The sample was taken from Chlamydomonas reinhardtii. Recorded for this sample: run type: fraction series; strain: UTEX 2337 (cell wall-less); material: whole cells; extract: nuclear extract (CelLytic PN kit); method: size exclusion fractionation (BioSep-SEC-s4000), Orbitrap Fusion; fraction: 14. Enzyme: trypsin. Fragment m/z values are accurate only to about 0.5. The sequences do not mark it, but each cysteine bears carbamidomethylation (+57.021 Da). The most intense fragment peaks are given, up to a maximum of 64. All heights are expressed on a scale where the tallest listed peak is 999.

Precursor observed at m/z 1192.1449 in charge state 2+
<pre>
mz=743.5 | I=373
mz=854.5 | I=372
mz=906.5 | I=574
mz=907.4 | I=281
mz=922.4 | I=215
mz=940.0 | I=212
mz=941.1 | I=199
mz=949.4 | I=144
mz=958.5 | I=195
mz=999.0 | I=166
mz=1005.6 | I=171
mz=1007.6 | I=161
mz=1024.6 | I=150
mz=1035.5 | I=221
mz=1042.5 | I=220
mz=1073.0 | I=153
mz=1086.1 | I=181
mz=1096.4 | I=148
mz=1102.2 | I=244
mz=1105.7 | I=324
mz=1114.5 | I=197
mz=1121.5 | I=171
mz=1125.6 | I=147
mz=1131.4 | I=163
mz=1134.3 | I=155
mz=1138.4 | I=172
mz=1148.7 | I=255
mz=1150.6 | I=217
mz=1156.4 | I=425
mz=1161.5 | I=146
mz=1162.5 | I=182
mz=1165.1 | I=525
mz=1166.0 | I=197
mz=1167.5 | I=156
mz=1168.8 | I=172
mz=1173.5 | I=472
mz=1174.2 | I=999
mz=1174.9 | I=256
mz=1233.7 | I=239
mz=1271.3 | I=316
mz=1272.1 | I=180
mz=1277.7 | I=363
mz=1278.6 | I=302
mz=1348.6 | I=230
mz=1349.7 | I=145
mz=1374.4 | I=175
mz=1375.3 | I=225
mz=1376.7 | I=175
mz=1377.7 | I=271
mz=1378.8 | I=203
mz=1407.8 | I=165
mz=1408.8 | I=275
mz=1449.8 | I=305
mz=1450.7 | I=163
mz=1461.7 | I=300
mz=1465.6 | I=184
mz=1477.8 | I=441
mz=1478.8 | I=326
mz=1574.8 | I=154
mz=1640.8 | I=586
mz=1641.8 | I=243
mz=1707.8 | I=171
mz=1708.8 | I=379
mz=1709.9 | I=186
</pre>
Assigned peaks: y_7 743.5 | y_8 906.5 | y_9 1005.6 | y_11 1233.7 | y_12 1348.6 | y_13 1461.7 | y_14 1574.8 | b_9 922.4 | b_10 1035.5 | b_11 1150.6 | b_14 1477.8 | b_15 1640.8 | a_10 1007.6 | y_8 13C 907.4 | y_12 13C 1349.7 | b_14 13C 1478.8 | b_15 13C 1641.8
Best candidate: TLTAVHDAILDDLVYPTEIVGK
Estimated confidence: fairly high
Modified residues: none; Chemical formula: C108H175N25O35; Monoisotopic mass: 2382.2682 Da; Precursor error: +2.9 ppm; Intensity explained: 30%; Cleavages seen: 7 of 21; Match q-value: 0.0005; Observed mass: 2382.275 Da; Stretches of unproven order: T1-A8, D12-L13, P16-K22